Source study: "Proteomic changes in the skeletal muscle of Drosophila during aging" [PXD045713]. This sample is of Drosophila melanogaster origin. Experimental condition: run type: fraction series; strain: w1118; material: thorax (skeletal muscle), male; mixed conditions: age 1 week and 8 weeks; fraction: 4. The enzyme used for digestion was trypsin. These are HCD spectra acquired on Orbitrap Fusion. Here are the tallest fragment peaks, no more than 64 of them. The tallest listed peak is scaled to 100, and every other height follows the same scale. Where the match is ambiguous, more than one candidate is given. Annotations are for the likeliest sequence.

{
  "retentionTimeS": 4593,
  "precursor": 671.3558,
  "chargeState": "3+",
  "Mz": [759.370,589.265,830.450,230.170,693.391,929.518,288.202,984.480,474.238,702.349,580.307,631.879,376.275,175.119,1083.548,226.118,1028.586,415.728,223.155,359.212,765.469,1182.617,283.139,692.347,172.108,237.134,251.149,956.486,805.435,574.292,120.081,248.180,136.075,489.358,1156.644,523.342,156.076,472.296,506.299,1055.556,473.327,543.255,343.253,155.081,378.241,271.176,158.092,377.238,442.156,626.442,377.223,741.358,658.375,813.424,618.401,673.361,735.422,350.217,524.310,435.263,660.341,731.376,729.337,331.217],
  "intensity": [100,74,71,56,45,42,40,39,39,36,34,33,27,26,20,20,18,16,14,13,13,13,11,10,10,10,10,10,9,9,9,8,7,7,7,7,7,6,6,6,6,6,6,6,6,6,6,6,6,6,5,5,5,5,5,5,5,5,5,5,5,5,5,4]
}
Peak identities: 175.119 -> y1, 288.202 -> y2, 580.307 -> y4, 693.391 -> y5, 830.450 -> y6, 415.728 -> y6 2+, 929.518 -> y7, 1028.586 -> y8, 1156.644 -> y9, 359.212 -> b1, 474.238 -> b2, 589.265 -> b3, 702.349 -> b4, 759.370 -> b5, 984.480 -> b7, 1083.548 -> b8, 1182.617 -> b9, 660.341 -> b10 2+, 158.092 -> y1-NH3, 271.176 -> y2-NH3, 813.424 -> y6-NH3, 741.358 -> b5-H2O, 331.217 -> a1, 731.376 -> a5, 956.486 -> a7, 1055.556 -> a8, 155.081 -> internal GP, 223.155 -> internal HI-CO, 226.118 -> internal PQ, 237.134 -> internal VH, 251.149 -> internal HI, 283.139 -> internal GPQ, 350.217 -> internal VHI, 543.255 -> internal HIYE, 136.075 -> imm. Y, 230.170 -> whole tag
Peptide call: [+229.1629]-EDDIGPQVVHIYEIR (very high, 99%)
PTMs: a TMT 6/10/11-plex tag on the N-terminus
Chemical formula: C87[13C]4H143N22[15N]O28
Intensity explained: 78%
Bond coverage: 13 of 14
Protein: Integrin alpha-PS2 (if, P12080)
Neutral mass: 2011.046 Da
Order not shown by the fragments: Y12-E13